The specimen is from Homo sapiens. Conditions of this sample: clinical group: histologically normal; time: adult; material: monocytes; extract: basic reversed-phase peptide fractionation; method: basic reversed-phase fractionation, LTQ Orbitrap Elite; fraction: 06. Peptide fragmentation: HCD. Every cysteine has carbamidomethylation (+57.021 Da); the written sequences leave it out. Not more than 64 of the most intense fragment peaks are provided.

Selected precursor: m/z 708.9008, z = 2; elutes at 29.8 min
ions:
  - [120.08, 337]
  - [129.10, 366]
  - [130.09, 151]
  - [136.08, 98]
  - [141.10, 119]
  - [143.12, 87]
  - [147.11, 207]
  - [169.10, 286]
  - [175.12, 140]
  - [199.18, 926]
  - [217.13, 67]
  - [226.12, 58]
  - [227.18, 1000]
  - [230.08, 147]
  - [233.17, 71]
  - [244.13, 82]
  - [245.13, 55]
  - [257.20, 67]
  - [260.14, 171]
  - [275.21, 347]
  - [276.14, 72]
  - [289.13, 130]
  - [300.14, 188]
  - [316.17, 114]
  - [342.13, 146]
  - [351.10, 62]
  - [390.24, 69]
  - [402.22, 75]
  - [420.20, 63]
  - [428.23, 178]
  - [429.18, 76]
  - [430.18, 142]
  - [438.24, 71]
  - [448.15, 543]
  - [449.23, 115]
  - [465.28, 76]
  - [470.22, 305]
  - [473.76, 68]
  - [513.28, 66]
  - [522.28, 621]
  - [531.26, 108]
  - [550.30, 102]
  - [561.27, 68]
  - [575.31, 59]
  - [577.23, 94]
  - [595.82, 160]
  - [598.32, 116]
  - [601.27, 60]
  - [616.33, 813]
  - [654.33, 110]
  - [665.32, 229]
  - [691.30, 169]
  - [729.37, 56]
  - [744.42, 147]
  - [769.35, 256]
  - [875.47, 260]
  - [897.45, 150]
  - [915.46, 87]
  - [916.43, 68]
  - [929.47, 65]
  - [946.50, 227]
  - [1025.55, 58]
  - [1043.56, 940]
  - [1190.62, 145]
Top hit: LLFPAMKPEDKK
ID confidence: 0.99
Monoisotopic mass: 1415.7847 Da; Mass error: +1.7 ppm; Share of listed intensity explained: 72%; Protein match: Lysine--tRNA ligase (KARS1, Q15046)
Peaks accounted for:
y1 +K: 147.11
y2 +K: 275.21
y3 +D: 390.24
y5 +PE: 616.33
y6 +K: 744.42
y7 +M: 875.47
y7^2: 438.24
y8 +A: 946.50
y8^2: 473.76
y9 +P: 1043.56
y9^2: 522.28
y10 +F: 1190.62
y10^2: 595.82
b2 +LL: 227.18
y1-18: 129.10
y1-17: 130.09
y2-18: 257.20
y5-18: 598.32
y8-17: 929.47
y9-18: 1025.55
y9-18^2: 513.28
a2: 199.18
PA-28 internal: 141.10
PA internal: 169.10
FP-28 internal: 217.13
DK internal: 244.13
FP internal: 245.13
MK internal: 260.14
PAM internal: 300.14
FPA internal: 316.17
PED internal: 342.13
PAMK internal: 428.23
KPED internal: 470.22
PAMKPE internal: 654.33
Imm-F: 120.08